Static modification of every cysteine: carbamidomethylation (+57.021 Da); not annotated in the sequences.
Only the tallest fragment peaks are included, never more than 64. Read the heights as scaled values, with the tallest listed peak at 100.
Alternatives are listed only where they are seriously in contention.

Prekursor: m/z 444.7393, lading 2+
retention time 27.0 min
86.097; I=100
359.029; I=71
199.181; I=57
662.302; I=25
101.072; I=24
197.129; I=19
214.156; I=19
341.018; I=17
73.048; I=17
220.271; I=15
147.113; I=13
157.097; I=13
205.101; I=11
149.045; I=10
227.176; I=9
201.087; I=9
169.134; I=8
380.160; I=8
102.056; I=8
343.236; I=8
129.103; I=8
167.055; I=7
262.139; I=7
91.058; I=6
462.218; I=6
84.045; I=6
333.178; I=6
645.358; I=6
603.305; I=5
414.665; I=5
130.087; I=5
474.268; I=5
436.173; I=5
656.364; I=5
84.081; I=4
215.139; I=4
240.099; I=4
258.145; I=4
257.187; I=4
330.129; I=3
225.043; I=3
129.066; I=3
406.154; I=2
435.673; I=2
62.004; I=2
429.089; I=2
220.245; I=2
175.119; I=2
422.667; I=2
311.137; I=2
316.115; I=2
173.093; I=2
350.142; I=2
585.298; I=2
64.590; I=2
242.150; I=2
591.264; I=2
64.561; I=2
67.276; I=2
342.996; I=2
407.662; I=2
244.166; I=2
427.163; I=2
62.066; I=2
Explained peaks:
147.113 → y1+
262.139 → y2+
333.178 → y3+
462.218 → y4+
591.264 → y5+
662.302 → y6+
227.176 → b2+
129.103 → y1-H2O+
130.087 → y1-NH3+
199.181 → a2+
316.115 → int EAD
330.129 → int AEE
84.045 → Imm-E-H2O
84.081 → Imm-K-NH3
86.097 → Imm-L/I
102.056 → Imm-E
Call: LIAEEADK (firm)
Formula: C38H65N9O15
Precursor mass error: +4.5 ppm
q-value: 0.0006
Measured neutral mass: 887.464 Da

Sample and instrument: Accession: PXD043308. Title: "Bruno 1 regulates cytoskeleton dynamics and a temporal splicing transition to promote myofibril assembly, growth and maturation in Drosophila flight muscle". Sample: Drosophila melanogaster. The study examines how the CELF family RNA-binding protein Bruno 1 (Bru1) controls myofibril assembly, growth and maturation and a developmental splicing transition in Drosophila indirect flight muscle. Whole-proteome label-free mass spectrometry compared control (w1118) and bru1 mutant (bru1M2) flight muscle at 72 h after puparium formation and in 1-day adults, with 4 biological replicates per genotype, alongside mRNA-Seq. Sample details: material: flight muscle. Digestion enzyme: trypsin. Spectra were recorded on Q Exactive HF using HCD fragmentation.